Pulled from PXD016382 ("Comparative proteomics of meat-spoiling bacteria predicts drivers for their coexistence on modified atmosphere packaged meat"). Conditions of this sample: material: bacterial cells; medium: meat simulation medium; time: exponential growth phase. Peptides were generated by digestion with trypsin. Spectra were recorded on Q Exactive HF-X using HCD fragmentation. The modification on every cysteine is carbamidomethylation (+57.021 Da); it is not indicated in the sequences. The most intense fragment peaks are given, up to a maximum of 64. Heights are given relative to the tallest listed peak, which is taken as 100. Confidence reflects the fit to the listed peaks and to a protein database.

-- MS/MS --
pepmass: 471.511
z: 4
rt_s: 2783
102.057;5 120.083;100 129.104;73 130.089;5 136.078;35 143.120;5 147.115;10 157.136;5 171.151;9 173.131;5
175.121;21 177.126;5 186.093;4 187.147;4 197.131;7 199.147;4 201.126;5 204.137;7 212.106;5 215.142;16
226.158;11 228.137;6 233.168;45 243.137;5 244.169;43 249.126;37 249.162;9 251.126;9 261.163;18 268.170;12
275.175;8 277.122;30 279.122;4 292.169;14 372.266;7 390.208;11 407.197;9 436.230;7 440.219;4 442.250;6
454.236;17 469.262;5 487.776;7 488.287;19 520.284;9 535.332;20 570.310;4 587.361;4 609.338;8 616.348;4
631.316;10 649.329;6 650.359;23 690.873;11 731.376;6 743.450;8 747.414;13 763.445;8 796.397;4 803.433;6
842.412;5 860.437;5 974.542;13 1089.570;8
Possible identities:
1. LFELYKDPNLDYKPK (prob. 0.99)
Modified residues: none | Elemental formula: C90H135N19O25 | Monoisotopic mass: 1881.9877 Da | Explained intensity: 73% | Backbone bonds with an ion: 12 of 14 | Residues whose order the peaks leave open: L1-F2, P8-N9
Matched peaks: 102.057 = Imm-E; 120.083 = Imm-F; 129.104 = y1-H2O; 130.089 = y1-NH3; 136.078 = Imm-Y; 147.115 = y1; 212.106 = int. PN; 215.142 = int. EL-CO; 226.158 = y2-H2O; 228.137 = int. NL; 233.168 = a2; 243.137 = int. EL; 244.169 = y2; 249.126 = int. FE-CO; 261.163 = b2; 268.170 = y4 2+; 277.122 = int. FE; 292.169 = int. YK; 372.266 = y3; 390.208 = b3; 407.197 = int. YKD; 440.219 = int. DPNL; 487.776 = y8 2+; 520.284 = int. LYKD; 535.332 = y4; 609.338 = y10 2+; 650.359 = y5; 690.873 = y11 2+; 747.414 = y12 2+; 763.445 = y6; 974.542 = y8; 1089.570 = y9
Probably co-isolated: LKAWIDTVNVAGK/3 at m/z 472.28, with 204.137 = y2; 275.175 = y3; 488.287 = y5; 587.361 = y6; 803.433 = y8